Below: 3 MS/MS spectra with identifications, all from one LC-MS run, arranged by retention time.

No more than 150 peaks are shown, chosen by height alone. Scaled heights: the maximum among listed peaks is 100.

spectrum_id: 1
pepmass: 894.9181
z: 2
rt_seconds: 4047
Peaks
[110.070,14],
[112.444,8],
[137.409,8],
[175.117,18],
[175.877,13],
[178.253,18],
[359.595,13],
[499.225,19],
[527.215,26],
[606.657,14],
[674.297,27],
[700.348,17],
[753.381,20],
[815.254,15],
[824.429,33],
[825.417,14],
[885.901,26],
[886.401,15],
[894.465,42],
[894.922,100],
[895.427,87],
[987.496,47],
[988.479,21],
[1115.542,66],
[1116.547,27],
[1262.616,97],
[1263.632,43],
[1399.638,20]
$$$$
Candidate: SSNTHFQYASTAYGVR (fairly high, 90%)
Calculated monoisotopic mass: 1787.8227 Da
Ion assignments:
m/z 175.117: y1+
m/z 753.381: y7+
m/z 824.429: y8+
m/z 987.496: y9+
m/z 1115.542: y10+
m/z 1262.616: y11+
m/z 700.348: y12++
m/z 527.215: b5+
m/z 674.297: b6+
m/z 499.225: a5+
m/z 885.901: precursor-H2O++
m/z 894.922: precursor++
m/z 110.070: imm H
m/z 886.401: precursor-H2O++ iso1
m/z 895.427: precursor++ iso1
m/z 1116.547: y10+ iso1

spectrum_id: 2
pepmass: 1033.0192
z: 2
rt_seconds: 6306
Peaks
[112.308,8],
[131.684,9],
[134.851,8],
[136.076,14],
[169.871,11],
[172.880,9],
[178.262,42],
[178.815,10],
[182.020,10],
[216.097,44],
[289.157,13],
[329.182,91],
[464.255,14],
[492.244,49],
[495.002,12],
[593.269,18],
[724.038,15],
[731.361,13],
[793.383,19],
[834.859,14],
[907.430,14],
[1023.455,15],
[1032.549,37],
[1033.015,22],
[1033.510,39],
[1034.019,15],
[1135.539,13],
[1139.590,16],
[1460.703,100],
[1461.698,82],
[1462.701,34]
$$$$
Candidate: TNLYIPDILDNSISAGC[+71.0371]GK (fairly high, 90%)
Ion assignments:
m/z 593.269: y6+
m/z 793.383: y8+
m/z 907.430: y9+
m/z 1135.539: y11+
m/z 1460.703: y14+
m/z 216.097: b2+
m/z 329.182: b3+
m/z 492.244: b4+
m/z 1033.015: precursor++
m/z 136.076: imm Y
m/z 1033.510: precursor++ iso1
m/z 1034.019: precursor++ iso2
m/z 1461.698: y14+ iso1
m/z 1462.701: y14+ iso2

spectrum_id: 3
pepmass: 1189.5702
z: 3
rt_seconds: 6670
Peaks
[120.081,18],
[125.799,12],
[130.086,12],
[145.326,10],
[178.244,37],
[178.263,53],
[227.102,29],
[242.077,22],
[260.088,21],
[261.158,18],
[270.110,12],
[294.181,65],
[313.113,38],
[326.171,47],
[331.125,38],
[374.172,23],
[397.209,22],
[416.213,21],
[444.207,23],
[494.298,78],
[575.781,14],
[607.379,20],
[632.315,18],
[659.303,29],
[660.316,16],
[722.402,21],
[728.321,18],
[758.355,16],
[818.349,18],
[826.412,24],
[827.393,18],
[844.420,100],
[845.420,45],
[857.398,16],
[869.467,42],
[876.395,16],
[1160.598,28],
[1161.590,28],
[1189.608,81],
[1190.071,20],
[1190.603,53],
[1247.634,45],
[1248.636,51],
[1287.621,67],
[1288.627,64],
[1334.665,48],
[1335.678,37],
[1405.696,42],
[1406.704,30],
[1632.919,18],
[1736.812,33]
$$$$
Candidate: DGSALPFEGSINVPEVAFDSEASSYQFDISIFK (fairly high, 90%)
Calculated monoisotopic mass: 3565.6777 Da
Ion assignments:
m/z 294.181: y2+
m/z 494.298: y4+
m/z 607.379: y5+
m/z 722.402: y6+
m/z 869.467: y7+
m/z 1160.598: y9+
m/z 1247.634: y10+
m/z 1334.665: y11+
m/z 1405.696: y12+
m/z 1736.812: y15+
m/z 260.088: b3+
m/z 331.125: b4+
m/z 444.207: b5+
m/z 1287.621: b13+
m/z 130.086: y1-NH3+
m/z 242.077: b3-H2O+
m/z 313.113: b4-H2O+
m/z 416.213: a5+
m/z 227.102: internal-PE
m/z 261.158: internal-IF
m/z 326.171: internal-VPE
m/z 374.172: internal-PFE
m/z 397.209: internal-PEVA
m/z 659.303: internal-PEVAFD
m/z 120.081: imm F
m/z 1248.636: y10+ iso1
m/z 1288.627: b13+ iso1
m/z 1335.678: y11+ iso1
m/z 1406.704: y12+ iso1

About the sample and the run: Conditions of this sample: organism: Saccharomyces cerevisiae. The peptides result from digestion with trypsin. Fragmentation used: HCD.